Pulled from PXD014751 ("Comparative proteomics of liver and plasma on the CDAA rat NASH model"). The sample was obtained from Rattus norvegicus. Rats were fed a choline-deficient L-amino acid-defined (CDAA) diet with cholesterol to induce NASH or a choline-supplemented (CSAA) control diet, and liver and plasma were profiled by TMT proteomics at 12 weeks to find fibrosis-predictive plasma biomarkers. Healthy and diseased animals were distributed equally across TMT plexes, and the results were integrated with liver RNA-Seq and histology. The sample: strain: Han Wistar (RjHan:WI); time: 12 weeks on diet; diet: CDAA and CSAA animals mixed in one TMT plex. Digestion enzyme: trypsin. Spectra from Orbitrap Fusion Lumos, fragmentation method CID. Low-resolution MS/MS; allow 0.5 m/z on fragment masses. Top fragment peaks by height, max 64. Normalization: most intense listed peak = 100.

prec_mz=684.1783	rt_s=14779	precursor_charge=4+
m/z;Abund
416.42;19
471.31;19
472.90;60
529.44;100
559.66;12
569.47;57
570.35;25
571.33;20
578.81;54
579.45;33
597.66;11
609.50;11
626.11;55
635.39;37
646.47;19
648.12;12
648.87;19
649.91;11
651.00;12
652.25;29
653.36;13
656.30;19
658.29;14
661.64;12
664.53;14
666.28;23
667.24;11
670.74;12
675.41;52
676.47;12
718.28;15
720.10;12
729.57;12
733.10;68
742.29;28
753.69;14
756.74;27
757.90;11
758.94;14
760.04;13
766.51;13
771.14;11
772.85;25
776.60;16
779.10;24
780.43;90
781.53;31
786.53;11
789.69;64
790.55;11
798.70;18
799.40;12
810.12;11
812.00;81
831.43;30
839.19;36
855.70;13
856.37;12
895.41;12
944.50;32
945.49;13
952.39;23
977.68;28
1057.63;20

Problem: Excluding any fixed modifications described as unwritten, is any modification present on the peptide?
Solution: Yes (a TMT 6/10/11-plex tag on the N-terminus, carbamidomethylation on C2, a TMT 6/10/11-plex tag on K13 and a TMT 6/10/11-plex tag on K18).

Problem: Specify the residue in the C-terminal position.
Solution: Lysine (K)

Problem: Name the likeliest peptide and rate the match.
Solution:
1. (tmt)-TC(cam)NLILIVLDVLK(tmt)PLGHK(tmt) (confidence 99%)

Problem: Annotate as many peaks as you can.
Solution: {"569.47": "y6++", "626.11": "y7++", "635.39": "b9++ or y13+++", "675.41": "y8++", "718.28": "b4", "733.10": "y9++", "780.43": "y5", "781.53": "y5 isotope", "789.69": "y10++", "831.43": "b5", "839.19": "y11++", "944.50": "b6", "945.49": "b6 isotope", "952.39": "y13++", "977.68": "b13++", "1057.63": "b7"}